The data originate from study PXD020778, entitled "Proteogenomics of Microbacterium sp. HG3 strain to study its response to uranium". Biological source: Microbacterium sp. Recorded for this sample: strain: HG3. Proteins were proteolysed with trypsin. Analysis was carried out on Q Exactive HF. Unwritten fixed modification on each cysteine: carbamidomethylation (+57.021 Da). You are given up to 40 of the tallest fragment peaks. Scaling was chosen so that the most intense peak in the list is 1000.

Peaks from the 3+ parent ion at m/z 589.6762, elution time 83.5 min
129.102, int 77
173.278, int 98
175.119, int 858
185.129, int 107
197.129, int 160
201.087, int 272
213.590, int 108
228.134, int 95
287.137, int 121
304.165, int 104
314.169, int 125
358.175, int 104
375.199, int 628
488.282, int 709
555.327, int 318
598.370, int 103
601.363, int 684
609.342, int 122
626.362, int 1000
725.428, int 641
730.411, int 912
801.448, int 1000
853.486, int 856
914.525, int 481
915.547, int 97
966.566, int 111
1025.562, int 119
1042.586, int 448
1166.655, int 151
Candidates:
1) KGAALNAVQIAEILAER (99%)
Error: +1.0 ppm; Intensity explained: 95%; Bond coverage: 11 of 16; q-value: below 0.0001; Order not shown by the fragments: K1-N6
Peak annotations: {"y1": 175.119, "y2": 304.165, "y3": 375.199, "y4": 488.282, "y5": 601.363, "y6": 730.411, "y7": 801.448, "y8": 914.525, "y9": 1042.586, "b6": 555.327, "b7": 626.362, "b8": 725.428, "b9": 853.486, "b10": 966.566, "b12": 1166.655, "y2-NH3": 287.137, "y3-NH3": 358.175, "y9-NH3": 1025.562, "b7-NH3": 609.342, "a7": 598.370, "int AL": 185.129, "int AE": 201.087, "int LN": 228.134, "int IAE": 314.169}